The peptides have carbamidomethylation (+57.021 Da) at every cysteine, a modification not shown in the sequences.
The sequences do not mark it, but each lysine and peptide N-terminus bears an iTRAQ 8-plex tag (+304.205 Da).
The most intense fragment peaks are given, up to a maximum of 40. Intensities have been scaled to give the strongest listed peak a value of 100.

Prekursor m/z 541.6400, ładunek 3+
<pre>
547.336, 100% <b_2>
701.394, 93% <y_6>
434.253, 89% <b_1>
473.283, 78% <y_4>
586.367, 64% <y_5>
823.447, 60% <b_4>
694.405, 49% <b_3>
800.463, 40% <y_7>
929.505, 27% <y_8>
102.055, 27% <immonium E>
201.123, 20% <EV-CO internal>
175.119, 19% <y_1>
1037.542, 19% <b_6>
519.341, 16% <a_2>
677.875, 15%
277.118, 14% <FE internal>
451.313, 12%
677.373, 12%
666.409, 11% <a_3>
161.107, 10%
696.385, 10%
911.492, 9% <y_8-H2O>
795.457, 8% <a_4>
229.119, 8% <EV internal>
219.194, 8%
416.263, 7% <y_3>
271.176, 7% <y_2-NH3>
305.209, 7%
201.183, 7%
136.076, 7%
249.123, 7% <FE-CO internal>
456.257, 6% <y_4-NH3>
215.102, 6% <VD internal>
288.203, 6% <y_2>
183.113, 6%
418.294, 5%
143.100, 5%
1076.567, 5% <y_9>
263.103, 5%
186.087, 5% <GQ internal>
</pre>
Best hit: ELFEVDLGQLR
Chance of being right: 0.99
Mods: only the fixed ones
Formula: C66[13C]7H119N18[15N]O22
Monoisotopic mass: 1621.8982 Da
Intensity explained: 88%
Bonds covered: 10 of 10
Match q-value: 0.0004
Protein: ABC1 atypical kinase-like domain-containing protein (PHATRDRAFT_12121, B7FY63)
Organism: Phaeodactylum tricornutum
Measured neutral mass: 1621.898 Da

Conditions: Source species: Phaeodactylum tricornutum. Conditions of this sample: material: cells. enzyme=trypsin. The mass spectrometer was LTQ Orbitrap Velos.